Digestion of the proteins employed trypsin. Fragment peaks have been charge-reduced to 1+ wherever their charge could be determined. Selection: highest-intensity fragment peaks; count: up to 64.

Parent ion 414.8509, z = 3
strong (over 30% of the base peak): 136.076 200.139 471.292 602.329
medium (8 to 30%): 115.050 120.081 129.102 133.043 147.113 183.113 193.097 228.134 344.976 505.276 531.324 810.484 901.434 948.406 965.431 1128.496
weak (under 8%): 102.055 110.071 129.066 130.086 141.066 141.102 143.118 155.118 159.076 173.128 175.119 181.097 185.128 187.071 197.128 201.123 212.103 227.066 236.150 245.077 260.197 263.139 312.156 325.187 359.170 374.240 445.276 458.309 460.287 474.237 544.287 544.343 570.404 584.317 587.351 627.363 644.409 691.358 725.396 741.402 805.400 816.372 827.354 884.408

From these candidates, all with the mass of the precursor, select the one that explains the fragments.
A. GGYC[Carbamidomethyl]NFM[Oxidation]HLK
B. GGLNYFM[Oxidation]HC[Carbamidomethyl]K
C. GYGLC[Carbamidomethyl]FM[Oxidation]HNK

GGYC[Carbamidomethyl]NFM[Oxidation]HLK (A).

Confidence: near certain
Peak assignments:
136.076	Y immonium
965.431	y7
147.113	y1
129.102	y1-H2O
120.081	F immonium
901.434	y7-CH4SO
948.406	y7-NH3
115.050	b2
133.043	C(cam) immonium
1128.496	y8
260.197	y2
130.086	y1-NH3
691.358	y5
805.400	y6
110.071	H immonium
627.363	y5-CH4SO
544.287	y4
741.402	y6-CH4SO